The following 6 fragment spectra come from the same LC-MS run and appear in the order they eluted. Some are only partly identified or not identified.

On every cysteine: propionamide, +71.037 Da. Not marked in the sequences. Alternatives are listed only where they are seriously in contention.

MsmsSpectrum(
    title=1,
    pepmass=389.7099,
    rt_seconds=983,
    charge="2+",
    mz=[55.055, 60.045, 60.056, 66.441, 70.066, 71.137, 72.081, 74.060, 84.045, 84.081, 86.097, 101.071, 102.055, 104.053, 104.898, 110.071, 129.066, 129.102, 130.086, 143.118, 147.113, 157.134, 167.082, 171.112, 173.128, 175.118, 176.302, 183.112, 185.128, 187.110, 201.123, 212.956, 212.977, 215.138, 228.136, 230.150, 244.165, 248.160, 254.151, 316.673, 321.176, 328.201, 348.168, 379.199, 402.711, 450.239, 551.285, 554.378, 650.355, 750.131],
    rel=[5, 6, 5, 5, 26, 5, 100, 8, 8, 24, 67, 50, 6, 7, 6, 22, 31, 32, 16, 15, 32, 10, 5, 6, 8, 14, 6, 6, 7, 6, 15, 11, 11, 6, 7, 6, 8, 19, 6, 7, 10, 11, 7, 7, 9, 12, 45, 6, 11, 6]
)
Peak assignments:
147.113 y1 +K
248.160 y2 +T
379.199 y3 +M
450.239 y4 +A
551.285 y5 +T
650.355 y6 +V
129.066 b2 +GA
228.136 b3 +V
129.102 y1-H2O
130.086 y1-NH3
230.150 y2-H2O
316.673 y6-H2O^2+
101.071 a2
143.118 internal AV-CO
171.112 internal AV
173.128 internal VT-CO
183.112 internal VT-H2O
201.123 internal VT
72.081 immonium V
74.060 immonium T
84.081 immonium K-NH3
104.053 immonium M
Shortlist:
* GAVTAMTK (99%)
Elemental formula: C32H59N9O11S
Monoisotopic mass: 777.4055 Da
Mass error: -0.3 ppm
Observed mass: 777.405 Da

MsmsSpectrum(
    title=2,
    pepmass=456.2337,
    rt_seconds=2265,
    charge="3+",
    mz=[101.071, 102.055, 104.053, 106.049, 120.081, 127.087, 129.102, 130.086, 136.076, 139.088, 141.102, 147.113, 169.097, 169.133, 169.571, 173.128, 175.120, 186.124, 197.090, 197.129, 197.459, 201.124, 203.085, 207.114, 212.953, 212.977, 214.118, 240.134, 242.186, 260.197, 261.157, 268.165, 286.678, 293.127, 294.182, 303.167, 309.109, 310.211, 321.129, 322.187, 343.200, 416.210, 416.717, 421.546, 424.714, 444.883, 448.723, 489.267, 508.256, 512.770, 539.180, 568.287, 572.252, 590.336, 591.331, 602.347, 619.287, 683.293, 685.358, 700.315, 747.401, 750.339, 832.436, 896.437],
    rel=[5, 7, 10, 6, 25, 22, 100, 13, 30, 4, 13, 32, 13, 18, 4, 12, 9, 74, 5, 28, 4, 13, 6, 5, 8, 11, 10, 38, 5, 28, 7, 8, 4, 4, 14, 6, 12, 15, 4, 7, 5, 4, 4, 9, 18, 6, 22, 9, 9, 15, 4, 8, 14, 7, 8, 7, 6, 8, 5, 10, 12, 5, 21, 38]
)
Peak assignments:
147.113 y1 +K
294.182 y2 +F
572.252 y4 +MM(ox)
700.315 y5 +Q
896.437 y7 +PV
448.723 y7^2+
512.770 y8^2+ +K
214.118 b2 +NV
129.102 y1-H2O
130.086 y1-NH3
508.256 y4-CH4SO
683.293 y5-NH3
832.436 y7-CH4SO
568.287 y9-H2O^2+
197.090 b2-NH3
186.124 a2
101.071 immonium Q
102.055 immonium E
104.053 immonium M
120.081 immonium F
Shortlist:
* NVEKPVQMM(ox)FK (55%)
* NVEKPVQM(ox)MFK (40%)
Observed mass: 1365.679 Da

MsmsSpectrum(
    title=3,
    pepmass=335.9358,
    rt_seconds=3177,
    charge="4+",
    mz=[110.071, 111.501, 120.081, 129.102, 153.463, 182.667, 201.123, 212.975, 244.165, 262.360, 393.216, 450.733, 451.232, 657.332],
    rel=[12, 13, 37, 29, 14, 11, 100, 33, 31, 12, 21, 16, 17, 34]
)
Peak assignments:
244.165 y2 +PK
657.332 y5 +FEH
393.216 y6^2+ +K
450.733 y7^2+ +D
129.102 y1-H2O
110.071 immonium H
120.081 immonium F
451.232 y7^2+ iso1
Shortlist:
* VDLIDKFEHPK (90%)
Elemental formula: C62H97N15O18
Monoisotopic mass: 1339.7136 Da
Mass error: +0.4 ppm
Observed mass: 1339.714 Da

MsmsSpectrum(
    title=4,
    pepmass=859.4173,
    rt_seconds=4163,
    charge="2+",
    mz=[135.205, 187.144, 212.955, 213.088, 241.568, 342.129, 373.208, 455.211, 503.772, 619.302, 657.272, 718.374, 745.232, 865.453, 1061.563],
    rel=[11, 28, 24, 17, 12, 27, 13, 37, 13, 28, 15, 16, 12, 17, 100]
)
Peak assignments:
619.302 y6
718.374 y7 +V
1061.563 y10 +PVF
657.272 b6
213.088 internal PD
342.129 internal PDE
455.211 internal PDEL
Shortlist:
* DSPDELPVFVGTNEAK (90%)
Elemental formula: C75H116N18O28
Monoisotopic mass: 1716.8206 Da
Mass error: -0.3 ppm
Observed mass: 1716.820 Da

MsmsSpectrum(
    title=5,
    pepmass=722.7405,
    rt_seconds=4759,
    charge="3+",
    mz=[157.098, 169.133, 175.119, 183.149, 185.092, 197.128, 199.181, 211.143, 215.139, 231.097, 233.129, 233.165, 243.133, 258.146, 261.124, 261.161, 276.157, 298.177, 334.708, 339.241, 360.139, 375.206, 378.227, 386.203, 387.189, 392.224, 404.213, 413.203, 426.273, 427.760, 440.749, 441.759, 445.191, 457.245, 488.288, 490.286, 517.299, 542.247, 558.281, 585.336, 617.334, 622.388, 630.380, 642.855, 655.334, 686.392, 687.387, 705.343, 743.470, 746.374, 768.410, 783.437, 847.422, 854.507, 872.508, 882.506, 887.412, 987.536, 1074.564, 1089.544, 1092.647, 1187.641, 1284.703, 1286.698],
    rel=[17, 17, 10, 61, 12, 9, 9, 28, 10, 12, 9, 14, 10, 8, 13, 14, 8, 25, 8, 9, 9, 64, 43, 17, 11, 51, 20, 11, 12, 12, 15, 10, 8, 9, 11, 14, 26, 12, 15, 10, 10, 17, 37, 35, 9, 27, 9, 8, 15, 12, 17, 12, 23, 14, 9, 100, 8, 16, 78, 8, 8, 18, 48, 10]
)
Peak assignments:
276.157 y2 +EK
404.213 y3 +Q
517.299 y4 +I
630.380 y5 +L
743.470 y6 +I
872.508 y7 +E
987.536 y8 +D
1074.564 y9 +S
1187.641 y10 +I
1284.703 y11 +P
642.855 y11^2+
185.092 b2 +SP
298.177 b3 +L
426.273 b4 +K
686.392 b6 +PY
783.437 b7 +P
392.224 b7^2+
882.506 b8 +V
441.759 b8^2+
490.286 b9^2+ +P
1092.647 b10 +I
258.146 y2-H2O
386.203 y3-H2O
387.189 y3-NH3
854.507 y7-H2O
427.760 y7-H2O^2+
157.098 a2
169.133 internal PV-CO
183.149 internal PL-CO
197.128 internal PV
211.143 internal PL
215.139 internal EI-CO
233.129 internal PY-CO
243.133 internal EI
261.124 internal PY
339.241 internal PLK
413.203 internal PISD
445.191 internal ISDE
457.245 internal PYPV
542.247 internal PISDE
655.334 internal PISDEI
Shortlist:
* SPLKPYPVPISDEILIQEK (99%)
Elemental formula: C101H164N22O30
Monoisotopic mass: 2165.1984 Da
Mass error: +0.6 ppm
Observed mass: 2165.200 Da

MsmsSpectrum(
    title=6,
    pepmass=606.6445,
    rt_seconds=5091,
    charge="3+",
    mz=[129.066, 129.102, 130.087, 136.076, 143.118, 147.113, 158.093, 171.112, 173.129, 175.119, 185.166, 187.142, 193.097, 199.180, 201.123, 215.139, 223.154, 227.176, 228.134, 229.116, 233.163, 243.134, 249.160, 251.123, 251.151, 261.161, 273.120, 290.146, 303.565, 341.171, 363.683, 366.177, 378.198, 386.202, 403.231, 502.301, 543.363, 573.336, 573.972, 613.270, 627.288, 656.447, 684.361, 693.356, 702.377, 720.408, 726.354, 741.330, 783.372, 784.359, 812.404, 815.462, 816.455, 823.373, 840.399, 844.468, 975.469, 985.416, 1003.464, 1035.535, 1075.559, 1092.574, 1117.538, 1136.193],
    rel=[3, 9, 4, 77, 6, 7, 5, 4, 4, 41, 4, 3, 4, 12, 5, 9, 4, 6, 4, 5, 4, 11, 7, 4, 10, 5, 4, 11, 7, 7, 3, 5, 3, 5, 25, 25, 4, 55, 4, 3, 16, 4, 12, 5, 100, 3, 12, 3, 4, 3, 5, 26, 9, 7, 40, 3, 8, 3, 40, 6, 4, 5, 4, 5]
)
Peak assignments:
175.119 y1 +R
290.146 y2 +D
403.231 y3 +L
502.301 y4 +V
573.336 y5 +A
702.377 y6 +E
815.462 y7 +I
1092.574 y10 +GGY
251.151 b2 +LH
366.177 b3 +D
627.288 b5 +FN
726.354 b6 +V
363.683 b6^2+
783.372 b7 +G
840.399 b8 +G
1003.464 b9 +Y
158.093 y1-NH3
273.120 y2-NH3
386.202 y3-NH3
684.361 y6-H2O
823.373 b8-NH3
223.154 a2
812.404 a8
975.469 a9
143.118 internal AV-CO
171.112 internal AV
201.123 internal LD-CO
215.139 internal IE-CO
229.116 internal LD
243.134 internal IE
136.076 immonium Y
Shortlist:
* LHDFNVGGYIEAVLDR (99%)
Elemental formula: C82H124N22O25
Monoisotopic mass: 1816.9108 Da
Mass error: +0.5 ppm
Observed mass: 1816.912 Da

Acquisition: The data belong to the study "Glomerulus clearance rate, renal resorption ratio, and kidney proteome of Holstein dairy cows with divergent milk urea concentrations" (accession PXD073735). The biological source of the sample is Bos taurus. The sample: strain: German Holstein; material: kidney cortex and medulla; medium: total mixed ration, 15% crude protein. The protein sample was treated with trypsin for digestion. The instrument was Q Exactive HF.